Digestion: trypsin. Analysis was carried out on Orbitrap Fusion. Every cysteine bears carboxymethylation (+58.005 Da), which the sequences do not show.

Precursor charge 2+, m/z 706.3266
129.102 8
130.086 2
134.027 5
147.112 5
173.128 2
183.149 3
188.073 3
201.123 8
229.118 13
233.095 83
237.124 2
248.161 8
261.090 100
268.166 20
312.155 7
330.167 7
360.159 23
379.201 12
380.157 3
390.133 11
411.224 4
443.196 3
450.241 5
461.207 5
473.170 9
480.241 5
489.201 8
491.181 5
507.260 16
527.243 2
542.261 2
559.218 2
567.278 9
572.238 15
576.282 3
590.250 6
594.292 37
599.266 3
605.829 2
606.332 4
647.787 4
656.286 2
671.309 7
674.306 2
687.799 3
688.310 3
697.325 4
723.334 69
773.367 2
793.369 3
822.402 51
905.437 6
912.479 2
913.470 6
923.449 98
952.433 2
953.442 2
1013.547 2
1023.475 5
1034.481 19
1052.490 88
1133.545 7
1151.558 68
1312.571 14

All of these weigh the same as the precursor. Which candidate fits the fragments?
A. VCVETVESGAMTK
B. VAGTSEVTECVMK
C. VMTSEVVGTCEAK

A, that is, VCVETVESGAMTK. The counts of b and y ions that match are 17 for A, 2 for B and 2 for C.

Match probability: 0.99
Identified fragments:
147.11 → y1
248.16 → y2
379.20 → y3
450.24 → y4
507.26 → y5
594.29 → y6
723.33 → y7
822.40 → y8
923.45 → y9
1052.49 → y10
1151.56 → y11
576.28 → y11(2+)
1312.57 → y12
261.09 → b2
360.16 → b3
489.20 → b4
590.25 → b5
129.10 → y1-18
130.09 → y1-17
905.44 → y9-18
1034.48 → y10-18
1133.55 → y11-18
567.28 → y11-18(2+)
647.79 → y12-18(2+)
572.24 → b5-18
671.31 → b6-18
233.10 → a2
461.21 → a4
697.33 → prec-18(2+)
173.13 → internal TV-28
201.12 → internal TV
229.12 → internal VE
312.16 → internal VET-18
330.17 → internal VET
390.13 → internal CVE
491.18 → internal CVET